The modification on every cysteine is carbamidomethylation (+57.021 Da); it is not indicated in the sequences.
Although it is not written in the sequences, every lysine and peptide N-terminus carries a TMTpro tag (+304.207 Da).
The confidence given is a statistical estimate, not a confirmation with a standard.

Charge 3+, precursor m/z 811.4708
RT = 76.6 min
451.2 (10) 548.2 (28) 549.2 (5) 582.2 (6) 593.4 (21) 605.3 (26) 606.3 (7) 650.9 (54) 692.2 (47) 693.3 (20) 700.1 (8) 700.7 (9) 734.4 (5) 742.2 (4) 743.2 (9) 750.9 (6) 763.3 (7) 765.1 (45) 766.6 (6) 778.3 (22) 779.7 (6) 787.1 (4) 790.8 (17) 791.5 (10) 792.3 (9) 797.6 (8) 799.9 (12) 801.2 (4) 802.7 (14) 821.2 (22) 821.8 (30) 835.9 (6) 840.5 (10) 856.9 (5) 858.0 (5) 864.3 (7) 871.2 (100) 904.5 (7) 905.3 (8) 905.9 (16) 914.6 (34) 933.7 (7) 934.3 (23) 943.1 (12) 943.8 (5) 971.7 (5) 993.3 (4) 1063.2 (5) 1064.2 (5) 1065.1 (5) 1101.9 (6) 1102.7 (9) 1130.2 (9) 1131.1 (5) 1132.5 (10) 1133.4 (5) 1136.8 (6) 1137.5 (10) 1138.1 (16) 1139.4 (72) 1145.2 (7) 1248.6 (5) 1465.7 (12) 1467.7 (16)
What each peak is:
mz,ion
451.2,y1
548.2,y2
605.3,y3
692.2,y4
791.5,y5
904.5,y6
1132.5,y8
971.7,y12++
593.4,b4++
650.9,b5++
700.7,b6++
765.1,b7++
821.8,b8++
871.2,b9++
914.6,b10++
943.1,b11++
905.9,b10-NH3++ or b10-H2O++
934.3,b11-NH3++ or b11-H2O++
549.2,y2 isotope
606.3,y3 isotope
693.3,y4 isotope
1133.4,y8 isotope
Peptide call: WFKDDVELVSGPK 99%
Modifications: only the fixed ones
Mass error: -1.1 ppm
Protein match: Titin (TTN, Q8WZ42)
Protein positions: 6290-6302
Organism: Homo sapiens
Observed mass: 2431.391 Da
Order not fixed by the main ion series: F2-D4

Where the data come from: Organism: Homo sapiens. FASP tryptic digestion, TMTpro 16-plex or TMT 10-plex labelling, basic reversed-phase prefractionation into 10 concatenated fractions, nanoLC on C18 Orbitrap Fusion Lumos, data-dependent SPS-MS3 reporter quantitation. The proteins had been digested by trypsin. Fragment spectra were generated by CID and measured on Orbitrap Fusion Lumos. Fragments were measured at unit resolution, so match them within 0.5 m/z.